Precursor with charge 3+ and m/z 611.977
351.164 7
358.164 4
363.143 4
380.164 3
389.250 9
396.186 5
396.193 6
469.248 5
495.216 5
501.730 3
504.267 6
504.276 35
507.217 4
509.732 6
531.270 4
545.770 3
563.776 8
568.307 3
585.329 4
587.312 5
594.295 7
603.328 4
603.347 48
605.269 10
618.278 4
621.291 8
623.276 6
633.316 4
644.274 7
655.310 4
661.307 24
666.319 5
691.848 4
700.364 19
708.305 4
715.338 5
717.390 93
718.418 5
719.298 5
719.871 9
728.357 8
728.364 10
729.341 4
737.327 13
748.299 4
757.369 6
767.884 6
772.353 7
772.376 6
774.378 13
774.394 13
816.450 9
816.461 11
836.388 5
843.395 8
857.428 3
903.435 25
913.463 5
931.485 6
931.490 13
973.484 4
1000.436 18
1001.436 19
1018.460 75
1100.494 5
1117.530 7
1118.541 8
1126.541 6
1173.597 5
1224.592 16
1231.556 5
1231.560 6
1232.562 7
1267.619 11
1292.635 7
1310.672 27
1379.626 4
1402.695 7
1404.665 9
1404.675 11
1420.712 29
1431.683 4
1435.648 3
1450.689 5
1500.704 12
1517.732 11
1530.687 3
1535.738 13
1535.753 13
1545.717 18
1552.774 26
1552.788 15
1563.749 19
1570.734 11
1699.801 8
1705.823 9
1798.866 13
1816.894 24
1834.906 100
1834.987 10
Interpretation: [Gln->pyro-Glu]-QGINQHLEDVNVDNKK (99%)
Chemical formula: C77H124N24O28; Theoretical neutral mass: 1832.9017 Da; Share of listed intensity explained: 50%; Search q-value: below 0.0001; Neutral mass: 1832.909 Da; Residues whose order the peaks leave open: Q1-I3, N14-K16
Fragment matches: 717.39 is y(6), 1018.46 is b(9), 603.35 is y(5), 504.28 is y(4), 1420.71 is y(12)-H2O, 1310.67 is y(11), 1552.77 is y(13), 903.44 is b(8), 661.31 is b(6), 700.36 is y(6)-NH3, 1001.44 is b(9)-NH3, 1000.44 is b(9)-H2O, 1535.74 is y(13)-NH3, 774.39 is b(7), 816.46 is y(7), 719.87 is y(12)^2, 389.25 is y(3), 1118.54 is b(10) 13C, 1232.56 is b(11) 13C, 644.27 is b(6)-NH3, 1117.53 is b(10), 1231.56 is b(11), 757.37 is b(7)-NH3, 767.88 is y(13)-H2O^2, 509.73 is b(9)^2, 931.49 is y(8), 1173.60 is y(10), 1100.49 is b(10)-NH3, 913.46 is y(8)-H2O, 396.19 is b(4), 587.31 is y(10)^2, 633.32 is a(6), 358.16 is int. LED, 585.33 is y(5)-H2O, 507.22 is b(5)-NH3

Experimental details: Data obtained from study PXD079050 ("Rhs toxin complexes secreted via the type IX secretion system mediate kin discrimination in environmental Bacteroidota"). The biological source of the sample is Chryseobacterium nematophagum. Enzyme: trypsin. MS instrument: timsTOF HT.